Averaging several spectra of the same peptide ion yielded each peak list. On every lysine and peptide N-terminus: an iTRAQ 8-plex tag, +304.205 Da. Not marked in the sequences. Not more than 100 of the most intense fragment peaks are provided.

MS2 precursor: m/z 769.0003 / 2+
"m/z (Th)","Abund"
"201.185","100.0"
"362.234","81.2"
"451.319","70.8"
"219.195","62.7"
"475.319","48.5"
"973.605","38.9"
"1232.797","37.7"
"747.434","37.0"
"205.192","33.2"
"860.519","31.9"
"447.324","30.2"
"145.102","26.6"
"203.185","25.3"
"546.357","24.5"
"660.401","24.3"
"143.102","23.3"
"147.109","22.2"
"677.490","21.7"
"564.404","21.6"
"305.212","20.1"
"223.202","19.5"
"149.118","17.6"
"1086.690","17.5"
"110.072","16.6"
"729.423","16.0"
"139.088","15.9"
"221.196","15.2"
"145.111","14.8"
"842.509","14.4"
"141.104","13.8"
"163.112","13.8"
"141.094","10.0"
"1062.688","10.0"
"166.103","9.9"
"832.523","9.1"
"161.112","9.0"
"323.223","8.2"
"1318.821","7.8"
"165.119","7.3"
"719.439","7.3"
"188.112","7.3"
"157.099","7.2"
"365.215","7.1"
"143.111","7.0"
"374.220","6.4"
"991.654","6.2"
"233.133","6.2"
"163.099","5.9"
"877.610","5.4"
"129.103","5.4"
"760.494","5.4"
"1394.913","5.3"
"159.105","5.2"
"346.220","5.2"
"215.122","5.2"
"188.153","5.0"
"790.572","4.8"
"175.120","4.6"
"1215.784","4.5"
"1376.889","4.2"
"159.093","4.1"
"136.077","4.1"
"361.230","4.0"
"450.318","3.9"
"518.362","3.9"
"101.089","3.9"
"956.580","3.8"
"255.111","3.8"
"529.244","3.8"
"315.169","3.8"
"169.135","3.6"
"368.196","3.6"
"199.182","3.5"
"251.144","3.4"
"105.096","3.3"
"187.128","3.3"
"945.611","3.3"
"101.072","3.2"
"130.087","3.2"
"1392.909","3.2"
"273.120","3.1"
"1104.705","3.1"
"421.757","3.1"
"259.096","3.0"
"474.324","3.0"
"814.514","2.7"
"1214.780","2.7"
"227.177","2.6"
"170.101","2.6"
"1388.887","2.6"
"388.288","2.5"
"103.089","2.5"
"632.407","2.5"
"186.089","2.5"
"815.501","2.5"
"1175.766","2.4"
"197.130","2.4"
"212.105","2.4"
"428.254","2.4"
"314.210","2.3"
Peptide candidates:
1) GIANSILIK | 99%
Modifications: only the fixed ones
Chemical formula: C56[13C]14H125N17[15N]2O18
Calculated monoisotopic mass: 1535.9860 Da
Bond coverage: 8 of 8
Order not shown by the fragments: none
Assignments: 186.089 is internal AN, 199.182 is internal IL-CO, 227.177 is internal IL, 255.111 is internal ANS-H2O, 273.120 is internal ANS, 305.212 is intact tag, 314.210 is internal SIL, 315.169 is internal NSI, 362.234 is b1, 428.254 is internal NSIL, 447.324 is a2, 451.319 is y1, 475.319 is b2, 518.362 is a3, 546.357 is b3, 564.404 is y2, 632.407 is a4, 660.401 is b4, 677.490 is y3, 719.439 is a5, 729.423 is b5-H2O, 747.434 is b5, 760.494 is precursor-NH3(2+), 790.572 is y4, 832.523 is a6, 842.509 is b6-H2O, 860.519 is b6, 877.610 is y5, 945.611 is a7, 956.580 is b7-NH3, 973.605 is b7, 991.654 is y6, 1062.688 is y7, 1086.690 is b8, 1175.766 is y8

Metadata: The biological source of the sample is Escherichia coli. The data were collected using HCD fragmentation.